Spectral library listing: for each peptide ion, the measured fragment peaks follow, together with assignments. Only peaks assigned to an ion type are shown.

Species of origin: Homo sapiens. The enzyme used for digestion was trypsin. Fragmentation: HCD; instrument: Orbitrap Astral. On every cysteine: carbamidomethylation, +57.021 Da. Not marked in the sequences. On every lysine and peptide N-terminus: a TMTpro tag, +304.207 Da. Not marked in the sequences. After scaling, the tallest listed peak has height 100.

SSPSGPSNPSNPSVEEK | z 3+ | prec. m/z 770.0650
157.097	15	internal-SP-28
167.082	19	internal-SP-18
185.092	15	internal-SP
281.124	65	internal-PSN-18
284.159	11	internal-PSV
299.134	46	internal-PSN
346.199	14	y3-18^2+
392.243	42	b1
451.321	60	y1
479.277	74	b2
496.787	36	y6^2+
580.365	46	y2
645.358	22	b4-18
663.362	22	b4
691.400	19	y3-18
709.403	100	y3
720.386	54	b5
808.479	27	y4
886.458	24	b7-18
895.498	27	y5
992.560	71	y6
1000.503	18	b8-18
1001.482	19	b8-17
1018.516	79	b8
1089.572	13	y7-17
1106.592	21	y7
1176.599	11	y8-17
1202.607	20	b10
Match probability: 0.99

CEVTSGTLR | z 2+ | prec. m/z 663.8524
158.092	28	y1-17
175.118	100	y1
288.201	18	y2
305.217	42	whole tag
372.221	26	y3-17
429.245	25	y4-17
465.244	25	b1
533.303	25	y5
594.286	64	b2
634.353	29	y6
654.845	31	precursor-18^2+
693.353	76	b3
733.419	41	y7
794.407	40	b4
862.467	43	y8
920.447	18	b6-18
938.456	36	b6
1021.493	22	b7-18
1022.497	27	b7-18 isotope
1039.510	34	b7
Match probability: 0.99

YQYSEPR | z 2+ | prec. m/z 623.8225
112.087	6	imm R-17
136.075	7	imm Y
158.092	6	y1-17
175.119	31	y1
254.161	3	y2-18
255.145	20	y2-17
272.171	100	y2
292.129	3	internal-QY
305.214	7	whole tag
401.213	2	y3
440.280	5	a1
468.279	13	b1
488.246	2	y4
596.336	19	b2
651.307	4	y5
731.410	5	a3
759.395	10	b3
762.350	3	y6-17
779.375	7	y6
828.424	3	b4-18
846.431	10	b4
947.476	4	a5
957.472	3	b5-18
975.473	9	b5
Match probability: 0.99

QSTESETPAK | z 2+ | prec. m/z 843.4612
305.213	37	whole tag
318.128	12	internal-STE
433.270	45	b1
451.320	68	y1
520.305	11	b2
522.357	9	y2
619.410	100	y3
621.350	12	b3
720.454	40	y4
750.404	16	b4
831.484	10	y5-18
834.953	17	precursor-17^2+
837.421	10	b5
948.457	15	b6-18
966.467	44	b6
1049.510	14	b7-18
1067.521	54	b7
1235.615	7	b9
Match probability: 0.99